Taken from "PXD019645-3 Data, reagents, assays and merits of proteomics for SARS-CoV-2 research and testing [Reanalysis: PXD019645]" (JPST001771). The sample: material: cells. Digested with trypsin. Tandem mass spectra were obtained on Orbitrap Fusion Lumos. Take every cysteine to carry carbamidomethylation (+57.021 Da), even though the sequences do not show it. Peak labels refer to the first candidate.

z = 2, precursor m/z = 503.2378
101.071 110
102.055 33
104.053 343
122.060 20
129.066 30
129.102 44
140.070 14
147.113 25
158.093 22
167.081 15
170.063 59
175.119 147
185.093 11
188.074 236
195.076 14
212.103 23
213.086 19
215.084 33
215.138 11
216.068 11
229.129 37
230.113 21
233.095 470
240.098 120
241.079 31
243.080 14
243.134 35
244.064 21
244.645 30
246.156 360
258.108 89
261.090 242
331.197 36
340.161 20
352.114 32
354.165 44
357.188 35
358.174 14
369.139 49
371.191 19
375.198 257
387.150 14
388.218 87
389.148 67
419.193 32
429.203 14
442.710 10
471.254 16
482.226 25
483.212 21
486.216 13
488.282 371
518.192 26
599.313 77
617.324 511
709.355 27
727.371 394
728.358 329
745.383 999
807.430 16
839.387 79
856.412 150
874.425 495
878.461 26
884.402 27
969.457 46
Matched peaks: 745.383 y_6; 617.324 y_5; 874.425 y_7; 233.095 a_2; 727.371 y_6-H2O; 488.282 y_4; 246.156 y_2; 104.053 imm(M); 728.358 y_6-NH3; 375.198 y_3; 261.090 b_2; 856.412 y_7-H2O; 175.119 y_1; 240.098 EQ-H2O internal; 101.071 imm(Q); 258.108 EQ internal; 599.313 y_5-H2O; 389.148 b_3; 369.139 EQE-H2O internal; 229.129 y_2-NH3; 243.134 EL internal; 357.188 y_3-H2O; 102.055 imm(E); 244.645 y_4^2; 518.192 b_4; 158.093 y_1-NH3; 230.113 EQ-CO internal; 371.191 QEL internal; 471.254 y_4-NH3; 387.150 EQE internal; 358.174 y_3-NH3; 429.203 y_7-NH3^2; 243.080 b_2-H2O; 215.138 EL-CO internal
Sequences that fit:
1) MEQELEAR (0.99)
Molecular formula: C40H68N12O16S
Observed mass: 1004.461 Da